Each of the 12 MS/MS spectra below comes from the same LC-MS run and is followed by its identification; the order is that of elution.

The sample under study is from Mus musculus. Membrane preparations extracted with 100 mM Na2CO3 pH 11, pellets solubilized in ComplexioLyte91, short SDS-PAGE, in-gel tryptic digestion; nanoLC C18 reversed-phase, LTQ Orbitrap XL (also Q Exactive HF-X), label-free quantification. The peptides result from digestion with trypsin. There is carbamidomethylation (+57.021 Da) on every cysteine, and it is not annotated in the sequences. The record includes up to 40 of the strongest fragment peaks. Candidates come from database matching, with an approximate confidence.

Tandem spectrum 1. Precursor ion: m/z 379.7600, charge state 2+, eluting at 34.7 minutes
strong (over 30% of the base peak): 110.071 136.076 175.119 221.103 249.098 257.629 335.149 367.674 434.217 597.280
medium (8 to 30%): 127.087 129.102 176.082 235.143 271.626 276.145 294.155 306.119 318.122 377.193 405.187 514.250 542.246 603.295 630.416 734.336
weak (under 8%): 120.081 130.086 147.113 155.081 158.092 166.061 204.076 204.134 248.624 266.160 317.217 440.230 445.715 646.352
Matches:
* KTLVGLK, probability 0.90
Elemental formula: C35H67N9O9
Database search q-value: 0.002
Taxon: Mus musculus
Precursor neutral mass: 757.505 Da
Interpreted peaks:
y1-H2O 129.102
y1-NH3 130.086
y1 147.113
y3 317.217
y6 630.416

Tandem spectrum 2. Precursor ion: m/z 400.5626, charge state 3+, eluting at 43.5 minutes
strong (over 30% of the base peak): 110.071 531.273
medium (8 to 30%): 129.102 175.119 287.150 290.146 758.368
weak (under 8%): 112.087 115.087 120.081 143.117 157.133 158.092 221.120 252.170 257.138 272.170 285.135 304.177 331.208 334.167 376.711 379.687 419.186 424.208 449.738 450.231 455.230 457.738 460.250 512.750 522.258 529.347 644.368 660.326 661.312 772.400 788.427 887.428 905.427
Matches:
* VAIQKEDLQR, probability 0.90
Elemental formula: C51H90N16O17
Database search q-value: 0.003
Taxon: Mus musculus
Precursor neutral mass: 1198.666 Da
Interpreted peaks:
Imm-R-NH3 112.087
a2 143.117
y1-NH3 158.092
y1 175.119
y4-H2O++ 257.138
y7-H2O++ 449.738
y7-NH3++ 450.231
y5 660.326
y6 788.427

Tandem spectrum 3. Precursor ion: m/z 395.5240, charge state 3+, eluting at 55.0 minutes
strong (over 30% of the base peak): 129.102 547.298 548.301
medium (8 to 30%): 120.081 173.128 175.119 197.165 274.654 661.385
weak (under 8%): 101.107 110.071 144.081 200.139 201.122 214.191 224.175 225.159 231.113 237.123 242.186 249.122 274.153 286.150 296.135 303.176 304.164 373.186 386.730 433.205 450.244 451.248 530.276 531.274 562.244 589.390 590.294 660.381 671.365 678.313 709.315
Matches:
* EFAKFEEER, probability 0.90
Elemental formula: C53H77N13O18
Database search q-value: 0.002
Precursor neutral mass: 1183.550 Da
Interpreted peaks:
Imm-K 101.107
Imm-F 120.081
y1 175.119
a2 249.122
y2-H2O 286.150
y2 304.164
y3 433.205
y4 562.244
y5 709.315

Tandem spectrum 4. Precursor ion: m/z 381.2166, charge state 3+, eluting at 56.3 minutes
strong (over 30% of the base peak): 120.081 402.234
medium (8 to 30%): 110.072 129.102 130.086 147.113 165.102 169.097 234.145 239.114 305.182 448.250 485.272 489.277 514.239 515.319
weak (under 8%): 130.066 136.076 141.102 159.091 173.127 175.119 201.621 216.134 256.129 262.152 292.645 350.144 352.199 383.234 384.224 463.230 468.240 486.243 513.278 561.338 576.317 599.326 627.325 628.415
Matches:
* FQTHIIPASK, probability 0.99
Elemental formula: C53H84N14O14
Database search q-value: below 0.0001
Taxon: Mus musculus
Precursor neutral mass: 1140.628 Da
Interpreted peaks:
Imm-H 110.072
Imm-F 120.081
y1-H2O 129.102
y1-NH3 130.086
PA-CO internal 141.102
y1 147.113
PA internal 169.097
y4++ 201.621
y2-H2O 216.134
y2 234.145
TH internal 239.114
PAS internal 256.129
y3 305.182
THI internal 352.199
y7++ 383.234
y4-H2O 384.224
y4 402.234
a4 486.243
y9-NH3++ 489.277
b4 514.239
y5 515.319
a5 599.326
b5 627.325

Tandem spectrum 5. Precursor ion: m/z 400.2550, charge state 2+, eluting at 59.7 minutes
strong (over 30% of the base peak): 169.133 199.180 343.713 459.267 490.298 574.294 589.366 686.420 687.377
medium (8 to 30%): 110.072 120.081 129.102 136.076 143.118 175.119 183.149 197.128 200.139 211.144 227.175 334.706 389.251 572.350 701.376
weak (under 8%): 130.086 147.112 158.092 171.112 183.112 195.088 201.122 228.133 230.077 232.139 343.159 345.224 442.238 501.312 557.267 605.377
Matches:
* LPVTITR, probability 0.99
Elemental formula: C36H66N10O10
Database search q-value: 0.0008
Taxon: Mus musculus
Precursor neutral mass: 798.495 Da
Interpreted peaks:
y1-NH3 158.092
y1 175.119
a2 183.149
b2 211.144
y6-H2O++ 334.706
y6++ 343.713
y3 389.251
y4 490.298
y5 589.366
y6 686.420

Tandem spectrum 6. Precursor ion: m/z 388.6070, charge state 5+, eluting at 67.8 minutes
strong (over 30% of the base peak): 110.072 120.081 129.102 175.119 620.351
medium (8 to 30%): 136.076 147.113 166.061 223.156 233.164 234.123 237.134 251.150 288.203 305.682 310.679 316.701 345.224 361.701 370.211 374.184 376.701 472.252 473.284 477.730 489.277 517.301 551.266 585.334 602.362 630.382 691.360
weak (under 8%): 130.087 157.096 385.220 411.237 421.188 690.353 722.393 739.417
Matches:
* IHHLHNSDFVHLSNLR, probability 0.99
Elemental formula: C86H131N29O23
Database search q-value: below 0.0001
Taxon: Mus musculus
Precursor neutral mass: 1937.999 Da
Interpreted peaks:
Imm-H 110.072
Imm-F 120.081
y1 175.119
a2 223.156
VH internal 237.134
b2 251.150
y2 288.203
y6-NH3++ 361.701
y6++ 370.211
b6++ 376.701
y3-NH3 385.220
y7-NH3++ 411.237
y4-NH3 472.252
b8++ 477.730
y4 489.277
b9++ 551.266
y5-NH3 585.334
y5 602.362
y6-NH3 722.393
y6 739.417

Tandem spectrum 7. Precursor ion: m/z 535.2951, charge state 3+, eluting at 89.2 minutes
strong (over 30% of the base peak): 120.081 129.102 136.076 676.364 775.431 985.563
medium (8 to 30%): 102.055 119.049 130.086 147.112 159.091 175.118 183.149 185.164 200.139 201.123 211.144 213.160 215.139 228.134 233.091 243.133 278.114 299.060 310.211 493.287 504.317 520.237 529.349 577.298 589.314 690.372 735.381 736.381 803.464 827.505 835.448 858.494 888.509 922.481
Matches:
* YNLEVPLVSEQGKK, probability 0.99
Elemental formula: C72H118N18O23
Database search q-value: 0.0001
Taxon: Mus musculus
Precursor neutral mass: 1602.863 Da
Interpreted peaks:
Imm-E 102.055
y1-H2O 129.102
y1-NH3 130.086
Imm-Y 136.076
y1 147.112
b2 278.114
VPL internal 310.211
y9++ 493.287
b4 520.237
y6 676.364
y7 775.431
y8 888.509
y9 985.563

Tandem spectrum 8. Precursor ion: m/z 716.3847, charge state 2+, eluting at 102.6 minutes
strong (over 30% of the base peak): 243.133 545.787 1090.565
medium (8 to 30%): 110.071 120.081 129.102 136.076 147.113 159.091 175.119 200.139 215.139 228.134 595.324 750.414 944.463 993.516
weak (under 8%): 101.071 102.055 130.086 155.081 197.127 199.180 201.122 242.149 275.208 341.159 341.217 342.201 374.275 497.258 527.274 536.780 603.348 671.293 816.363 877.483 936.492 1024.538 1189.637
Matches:
* IEVPGWFNDVKK, probability 0.99
Elemental formula: C68H102N16O18
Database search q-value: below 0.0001
Taxon: Mus musculus
Precursor neutral mass: 1430.755 Da
Interpreted peaks:
Imm-E 102.055
Imm-F 120.081
y1-H2O 129.102
y1-NH3 130.086
y1 147.113
PG internal 155.081
Imm-W 159.091
VP internal 197.127
a2 215.139
b2 243.133
y2 275.208
PGW internal 341.159
b3 342.201
y3 374.275
y8++ 497.258
y9-H2O++ 536.780
y9++ 545.787
y10++ 595.324
y5 603.348
y6 750.414
y7 936.492
y8 993.516
y9 1090.565
y10 1189.637

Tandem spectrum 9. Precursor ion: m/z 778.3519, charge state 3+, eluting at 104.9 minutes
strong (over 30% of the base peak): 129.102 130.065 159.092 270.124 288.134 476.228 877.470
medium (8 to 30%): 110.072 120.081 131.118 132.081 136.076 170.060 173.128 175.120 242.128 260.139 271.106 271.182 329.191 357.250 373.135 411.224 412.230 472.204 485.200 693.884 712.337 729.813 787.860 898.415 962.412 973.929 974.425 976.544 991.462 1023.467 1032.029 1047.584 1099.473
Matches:
* WTVDEQVQFTHWNADM(ox)PGR, probability 0.90
Elemental formula: C103H145N29O32S
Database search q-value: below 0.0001
Taxon: Mus musculus
Precursor neutral mass: 2332.034 Da
Interpreted peaks:
Imm-H 110.072
Imm-F 120.081
Imm-W 159.092
y1 175.120
a2 260.139
b2-H2O 270.124
b2 288.134
y3 329.191
DEQ internal 373.135
y4-CH4SO 412.230
VDEQ internal 472.204
y4 476.228
y7-CH4SO 712.337
y12-NH3++ 729.813
y13++ 787.860
y8-CH4SO 898.415
y8 962.412
y16++ 973.929
y16++ iso1 974.425
y17-CH4SO++ 991.462
y17++ 1023.467
y9 1099.473

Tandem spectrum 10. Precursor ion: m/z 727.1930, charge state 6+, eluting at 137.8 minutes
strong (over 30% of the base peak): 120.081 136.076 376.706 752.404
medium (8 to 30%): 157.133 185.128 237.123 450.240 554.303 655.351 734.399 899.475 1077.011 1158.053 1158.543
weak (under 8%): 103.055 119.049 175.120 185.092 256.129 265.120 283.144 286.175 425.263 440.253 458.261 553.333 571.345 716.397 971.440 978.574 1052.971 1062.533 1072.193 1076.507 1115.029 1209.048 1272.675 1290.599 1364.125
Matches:
* LATTALYFTYSALEEEMDRNKDHPAFAPLYFPTELHR, probability 0.90
Elemental formula: C200H293N49O59S
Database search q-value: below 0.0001
Taxon: Mus musculus
Precursor neutral mass: 4357.114 Da
Interpreted peaks:
Imm-F 120.081
Imm-Y 136.076
a2 157.133
y1 175.120
b2 185.128
TY-CO internal 237.123
TY internal 265.120
b3 286.175
y6++ 376.706
y3 425.263
b5-H2O 440.253
y7++ 450.240
b5 458.261
b6-H2O 553.333
y4 554.303
b6 571.345
y5 655.351
b7-H2O 716.397
b7 734.399
y6 752.404
y7 899.475
y8 1062.533
y10 1272.675

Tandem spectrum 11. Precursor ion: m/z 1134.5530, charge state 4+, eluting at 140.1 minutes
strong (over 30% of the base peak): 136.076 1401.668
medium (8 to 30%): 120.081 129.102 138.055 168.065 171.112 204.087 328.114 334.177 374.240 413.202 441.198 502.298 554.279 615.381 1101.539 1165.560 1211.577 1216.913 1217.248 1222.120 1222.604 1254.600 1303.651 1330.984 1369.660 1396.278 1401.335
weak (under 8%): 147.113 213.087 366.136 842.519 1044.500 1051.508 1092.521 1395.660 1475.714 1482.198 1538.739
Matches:
* IGYPDDIISNENKLNNEYLELNYREDEYFENIIQNLK, probability 0.90
Elemental formula: C202H304N50O69
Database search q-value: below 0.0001
Taxon: Mus musculus
Precursor neutral mass: 4534.183 Da
Interpreted peaks:
Imm-F 120.081
y1-H2O 129.102
Imm-Y 136.076
y1 147.113
b2 171.112
PD internal 213.087
PDD internal 328.114
b3 334.177
y3 374.240
PDDI internal 441.198
y4 502.298
PDDII internal 554.279
y5 615.381
y7 842.519
y16++ 1044.500
y17-NH3++ 1092.521
y18++ 1165.560
y29+++ 1216.913
y29+++ iso1 1217.248
y19++ 1222.120
y30+++ 1254.600
y20++ 1303.651
y34+++ 1401.335
y34+++ iso1 1401.668
y23++ 1482.198
y24++ 1538.739

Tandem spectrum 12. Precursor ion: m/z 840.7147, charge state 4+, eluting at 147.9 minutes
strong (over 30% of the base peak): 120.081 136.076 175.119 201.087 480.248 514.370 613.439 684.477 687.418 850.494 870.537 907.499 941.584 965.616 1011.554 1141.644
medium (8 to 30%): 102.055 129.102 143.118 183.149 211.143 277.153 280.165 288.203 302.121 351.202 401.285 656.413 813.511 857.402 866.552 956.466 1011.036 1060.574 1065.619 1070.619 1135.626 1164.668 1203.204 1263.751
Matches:
* KPAFLVPIVPLSFIFTYQYDLGYGTLLQR, probability 0.90
Elemental formula: C165H247N35O40
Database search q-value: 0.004
Taxon: Mus musculus
Precursor neutral mass: 3358.830 Da
Interpreted peaks:
Imm-F 120.081
Imm-Y 136.076
y1 175.119
b3-NH3 280.165
b6 656.413
y6 687.418
y7 850.494
b8 866.552
y8 907.499
b9 965.616
y10 1135.626